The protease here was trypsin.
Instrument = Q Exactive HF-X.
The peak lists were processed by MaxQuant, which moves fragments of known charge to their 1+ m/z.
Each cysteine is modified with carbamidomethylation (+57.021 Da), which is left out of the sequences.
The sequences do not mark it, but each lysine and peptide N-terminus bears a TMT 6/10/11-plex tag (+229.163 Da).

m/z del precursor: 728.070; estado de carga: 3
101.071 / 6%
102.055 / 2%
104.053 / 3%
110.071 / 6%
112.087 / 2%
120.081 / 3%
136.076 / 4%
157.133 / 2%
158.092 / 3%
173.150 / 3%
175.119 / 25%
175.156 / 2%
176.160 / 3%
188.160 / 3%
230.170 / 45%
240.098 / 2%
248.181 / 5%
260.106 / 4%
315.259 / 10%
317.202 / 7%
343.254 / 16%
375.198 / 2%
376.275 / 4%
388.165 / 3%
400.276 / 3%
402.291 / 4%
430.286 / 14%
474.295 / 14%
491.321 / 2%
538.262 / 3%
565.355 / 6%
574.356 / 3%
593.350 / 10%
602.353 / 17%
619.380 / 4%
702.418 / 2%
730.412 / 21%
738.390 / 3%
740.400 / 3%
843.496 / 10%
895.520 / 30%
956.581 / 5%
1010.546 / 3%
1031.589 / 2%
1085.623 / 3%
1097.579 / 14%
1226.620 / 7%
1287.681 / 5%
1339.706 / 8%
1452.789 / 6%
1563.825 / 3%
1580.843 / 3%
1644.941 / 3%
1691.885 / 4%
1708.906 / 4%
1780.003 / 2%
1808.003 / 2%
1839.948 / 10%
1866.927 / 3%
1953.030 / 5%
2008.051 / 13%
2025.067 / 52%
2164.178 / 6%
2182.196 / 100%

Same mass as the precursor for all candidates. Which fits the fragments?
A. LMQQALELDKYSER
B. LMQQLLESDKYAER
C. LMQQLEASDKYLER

Candidate B: LMQQLLESDKYAER. A count of matched b and y ions gives 10 for A, 22 for B and 12 for C.

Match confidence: near certain
Peak assignments: 175.119 [y1+]; 375.198 [y3+]; 538.262 [y4+]; 895.520 [y5+]; 1010.546 [y6+]; 1097.579 [y7+]; 1226.620 [y8+]; 1339.706 [y9+]; 1452.789 [y10+]; 1580.843 [y11+]; 1708.906 [y12+]; 1839.948 [y13+]; 343.254 [b1+]; 474.295 [b2+]; 602.353 [b3+]; 730.412 [b4+]; 843.496 [b5+]; 956.581 [b6+]; 1085.623 [b7+]; 1287.681 [b9+]; 1644.941 [b10+]; 1808.003 [b11+]; 158.092 [y1-NH3+]; 1563.825 [y11-NH3+]; 1691.885 [y12-NH3+]; 315.259 [a1+]; 574.356 [a3+]; 702.418 [a4+]; 1780.003 [a11+]; 2182.196 [precursor+]; 260.106 [int. MQ]; 388.165 [int. MQQ]; 101.071 [imm Q]; 102.055 [imm E]; 104.053 [imm M]; 112.087 [imm R-NH3]; 136.076 [imm Y]; 230.170 [intact tag]